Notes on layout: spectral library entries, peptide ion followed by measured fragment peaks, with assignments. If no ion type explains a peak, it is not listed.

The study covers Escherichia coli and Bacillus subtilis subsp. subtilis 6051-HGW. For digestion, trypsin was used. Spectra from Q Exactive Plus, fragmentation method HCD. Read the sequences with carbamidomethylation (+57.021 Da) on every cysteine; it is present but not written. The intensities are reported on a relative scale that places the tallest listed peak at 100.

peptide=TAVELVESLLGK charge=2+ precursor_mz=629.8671
145.097,78% a2
147.113,7% y1
171.113,6% internal-AV
173.092,100% b2
187.107,6% y2-NH3
201.123,44% internal-SL
204.134,27% y2
229.118,57% internal-VE
272.161,22% b3
316.150,6% internal-VES
317.219,9% y3
342.202,9% internal-VEL
401.203,7% b4
429.765,5% y8²⁺
517.335,22% y5
646.378,35% y6
745.440,63% y7
858.523,60% y8
987.573,51% y9
1086.642,37% y10
P(correct): 99%

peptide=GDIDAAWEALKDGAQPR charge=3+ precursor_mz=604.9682
145.060,8% a2
159.076,9% internal-DA-CO
159.091,40% imm W
173.056,14% b2
175.119,7% y1
187.071,14% internal-DA
201.123,23% internal-DI-CO
229.118,24% internal-DI
230.128,3% internal-AW-CO
244.092,3% internal-DGA
255.145,8% y2-NH3
258.125,9% internal-AW
272.171,22% y2
286.139,12% b3
300.155,7% internal-IDA
316.131,11% internal-WE
329.159,3% internal-AAW
344.145,3% internal-DID
386.211,7% y7²⁺
387.166,17% internal-AWE
400.232,3% y3
401.168,8% b4
442.749,2% y8²⁺
444.190,6% internal-DAAW
458.204,14% internal-AAWE
478.270,14% y9²⁺
528.288,46% y5
533.788,3% y10-H2O²⁺
542.791,22% y10²⁺
627.318,3% y11-NH3²⁺
635.830,42% y11²⁺
643.315,58% y6
671.349,44% y12²⁺
706.867,65% y13²⁺
755.376,7% y14-H2O²⁺
764.381,100% y14²⁺
771.410,46% y7
820.922,13% y15²⁺
884.495,30% y8
955.530,43% y9
1084.578,25% y10
1270.650,9% y11
P(correct): 99%

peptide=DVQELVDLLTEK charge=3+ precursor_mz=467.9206
101.071,15% imm Q
102.056,3% imm E
129.102,18% y1-H2O
130.087,22% y1-NH3
147.113,42% y1
187.108,95% a2
197.129,12% internal-LT-H2O
199.181,8% internal-LL-CO
201.124,42% internal-DL-CO
203.103,7% internal-TE-CO
213.087,4% internal-TE-H2O
215.103,39% b2
215.139,6% internal-LT
227.177,3% internal-LL
229.118,22% internal-DL
230.116,4% internal-QE-CO
231.098,6% internal-TE
240.099,9% internal-QE-H2O
258.109,58% internal-QE
258.145,30% y2-H2O
276.156,28% y2
325.151,4% b3-H2O
328.186,8% internal-LVD
342.203,7% internal-ELV
343.162,44% b3
353.181,7% internal-QEL-H2O
357.179,6% internal-VQE
359.194,4% y3-H2O
371.192,19% internal-QEL
377.203,87% y3
443.253,6% internal-DLLT
444.208,6% a4
454.194,3% b4-H2O
472.206,91% b4
472.275,18% y4-H2O
490.288,75% y4
557.293,8% a5
567.276,17% b5-H2O
568.265,7% b5-NH3
585.284,32% b5
603.372,35% y5
684.357,7% b6
700.387,10% y6-H2O
718.398,100% y6
817.467,16% y7
P(correct): 99%